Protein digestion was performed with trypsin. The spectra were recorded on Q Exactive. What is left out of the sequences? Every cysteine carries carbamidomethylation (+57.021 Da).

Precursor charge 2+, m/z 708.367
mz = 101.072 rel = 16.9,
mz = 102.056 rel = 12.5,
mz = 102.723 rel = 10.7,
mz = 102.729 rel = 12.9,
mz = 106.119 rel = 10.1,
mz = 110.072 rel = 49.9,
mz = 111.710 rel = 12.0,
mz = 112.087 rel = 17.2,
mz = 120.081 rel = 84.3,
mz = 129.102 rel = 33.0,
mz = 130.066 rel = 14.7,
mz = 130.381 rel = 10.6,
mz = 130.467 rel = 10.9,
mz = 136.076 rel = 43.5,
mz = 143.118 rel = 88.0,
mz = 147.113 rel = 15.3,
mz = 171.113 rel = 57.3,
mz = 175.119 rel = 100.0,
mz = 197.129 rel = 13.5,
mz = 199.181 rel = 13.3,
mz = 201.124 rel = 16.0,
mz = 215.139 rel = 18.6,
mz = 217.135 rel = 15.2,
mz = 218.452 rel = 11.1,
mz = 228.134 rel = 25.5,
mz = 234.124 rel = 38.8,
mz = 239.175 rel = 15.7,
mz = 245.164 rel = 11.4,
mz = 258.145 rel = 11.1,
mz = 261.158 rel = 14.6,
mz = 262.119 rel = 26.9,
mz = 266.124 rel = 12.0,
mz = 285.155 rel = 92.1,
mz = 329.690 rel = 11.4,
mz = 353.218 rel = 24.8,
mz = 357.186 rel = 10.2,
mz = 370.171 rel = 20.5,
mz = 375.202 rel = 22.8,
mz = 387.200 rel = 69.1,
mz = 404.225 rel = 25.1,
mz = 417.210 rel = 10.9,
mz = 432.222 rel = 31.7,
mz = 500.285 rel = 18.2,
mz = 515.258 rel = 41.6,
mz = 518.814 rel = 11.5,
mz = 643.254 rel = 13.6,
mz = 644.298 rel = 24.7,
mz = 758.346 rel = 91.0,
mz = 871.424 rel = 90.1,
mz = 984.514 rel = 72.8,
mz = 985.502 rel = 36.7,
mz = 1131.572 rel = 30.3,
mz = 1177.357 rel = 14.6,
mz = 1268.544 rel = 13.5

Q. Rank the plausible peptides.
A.
* GLNFLLNEQPDR, confident

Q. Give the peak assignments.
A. 101.072 is immonium Q, 102.056 is immonium E, 112.087 is immonium R-NH3, 120.081 is immonium F, 143.118 is a2, 171.113 is b2, 175.119 is y1, 228.134 is internal-LN, 234.124 is internal-NF-CO, 261.158 is internal-FL, 262.119 is internal-NF, 285.155 is b3, 370.171 is y3-NH3, 375.202 is internal-LNF, 387.200 is y3, 432.222 is b4, 515.258 is y4, 644.298 is y5, 758.346 is y6, 871.424 is y7, 984.514 is y8, 1131.572 is y9